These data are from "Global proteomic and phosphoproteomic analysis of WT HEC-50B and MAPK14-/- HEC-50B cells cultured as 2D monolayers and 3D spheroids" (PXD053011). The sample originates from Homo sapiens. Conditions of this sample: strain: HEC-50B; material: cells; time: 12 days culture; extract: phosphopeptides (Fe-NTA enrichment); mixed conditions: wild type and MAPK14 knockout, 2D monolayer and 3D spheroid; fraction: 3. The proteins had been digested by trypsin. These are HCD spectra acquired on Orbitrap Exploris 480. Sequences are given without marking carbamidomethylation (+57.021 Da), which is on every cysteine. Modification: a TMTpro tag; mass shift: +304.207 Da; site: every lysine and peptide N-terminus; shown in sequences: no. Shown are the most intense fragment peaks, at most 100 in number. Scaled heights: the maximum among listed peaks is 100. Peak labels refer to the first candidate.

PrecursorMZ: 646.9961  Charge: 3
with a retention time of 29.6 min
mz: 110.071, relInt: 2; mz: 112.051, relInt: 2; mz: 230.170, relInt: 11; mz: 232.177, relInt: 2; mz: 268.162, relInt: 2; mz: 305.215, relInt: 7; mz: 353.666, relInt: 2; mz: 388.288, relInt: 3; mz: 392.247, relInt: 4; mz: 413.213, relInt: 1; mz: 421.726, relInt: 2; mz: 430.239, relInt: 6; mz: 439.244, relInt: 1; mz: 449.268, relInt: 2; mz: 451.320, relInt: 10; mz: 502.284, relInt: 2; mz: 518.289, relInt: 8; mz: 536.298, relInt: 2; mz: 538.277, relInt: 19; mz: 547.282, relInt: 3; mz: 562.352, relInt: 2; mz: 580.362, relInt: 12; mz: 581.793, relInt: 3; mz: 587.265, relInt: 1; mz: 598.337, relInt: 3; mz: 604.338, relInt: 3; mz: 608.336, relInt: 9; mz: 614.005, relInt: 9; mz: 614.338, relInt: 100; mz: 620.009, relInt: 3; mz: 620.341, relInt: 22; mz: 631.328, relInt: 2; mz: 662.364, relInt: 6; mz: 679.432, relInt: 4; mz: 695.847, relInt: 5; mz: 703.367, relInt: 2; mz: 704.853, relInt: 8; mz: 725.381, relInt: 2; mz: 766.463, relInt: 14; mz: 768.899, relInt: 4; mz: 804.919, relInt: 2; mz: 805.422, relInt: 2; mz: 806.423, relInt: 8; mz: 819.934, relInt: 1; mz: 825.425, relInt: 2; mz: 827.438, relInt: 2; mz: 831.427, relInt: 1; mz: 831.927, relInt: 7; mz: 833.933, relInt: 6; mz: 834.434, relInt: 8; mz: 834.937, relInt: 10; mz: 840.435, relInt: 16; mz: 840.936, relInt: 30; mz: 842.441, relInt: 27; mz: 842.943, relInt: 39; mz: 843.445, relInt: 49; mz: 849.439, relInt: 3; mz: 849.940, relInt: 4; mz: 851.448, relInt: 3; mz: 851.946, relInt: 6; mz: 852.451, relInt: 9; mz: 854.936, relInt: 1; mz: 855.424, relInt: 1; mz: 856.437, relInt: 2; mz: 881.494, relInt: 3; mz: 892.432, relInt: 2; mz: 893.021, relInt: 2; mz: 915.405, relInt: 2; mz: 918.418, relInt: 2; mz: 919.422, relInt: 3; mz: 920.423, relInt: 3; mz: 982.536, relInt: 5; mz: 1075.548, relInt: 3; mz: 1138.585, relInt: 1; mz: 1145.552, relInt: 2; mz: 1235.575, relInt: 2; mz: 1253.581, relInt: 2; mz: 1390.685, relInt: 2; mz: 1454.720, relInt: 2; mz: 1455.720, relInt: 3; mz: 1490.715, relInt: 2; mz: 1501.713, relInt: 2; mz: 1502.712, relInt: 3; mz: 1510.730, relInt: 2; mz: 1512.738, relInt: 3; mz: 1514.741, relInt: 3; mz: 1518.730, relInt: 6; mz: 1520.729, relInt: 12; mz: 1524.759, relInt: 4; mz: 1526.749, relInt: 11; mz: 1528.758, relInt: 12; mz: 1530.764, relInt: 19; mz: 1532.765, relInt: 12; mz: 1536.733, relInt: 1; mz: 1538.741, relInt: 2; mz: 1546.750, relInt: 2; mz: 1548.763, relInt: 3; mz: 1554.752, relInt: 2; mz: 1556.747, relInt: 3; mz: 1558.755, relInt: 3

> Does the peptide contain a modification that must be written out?
Yes. Mods: phosphorylation on S3.

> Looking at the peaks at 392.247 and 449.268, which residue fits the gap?
That is a gap of 57.021, so it matches glycine (G) (residue mass 57.021).

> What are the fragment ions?
y1 (451.320) | y2 (580.362) | y3 (679.432) | y4 (766.463) | y5 (881.494) | y6 (982.536) | y8^2+ (598.337) | y9^2+ (662.364) | y10 (1490.715) | b1 (392.247) | b2 (449.268) | b8^2+ (587.265) | y2-H2O (562.352) | y11-H3PO4^2+ (725.381) | b3-H3PO4 (518.289) | b5-H3PO4 (703.367) | b6-H3PO4^2+ (430.239) | b8-H3PO4 (1075.548) | b8-H3PO4^2+ (538.277) | b9-H3PO4^2+ (581.793) | b10-H3PO4^2+ (631.328) | b11-H3PO4 (1390.685) | b11-H3PO4^2+ (695.847) | precursor-H3PO4^3+ (614.338) | whole tag (305.215)

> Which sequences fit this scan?
SGS(ph)QGRTDSVEK, high, 99%

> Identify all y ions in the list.
y1, y2, y3, y4, y5, y6, y8, y9 and y10.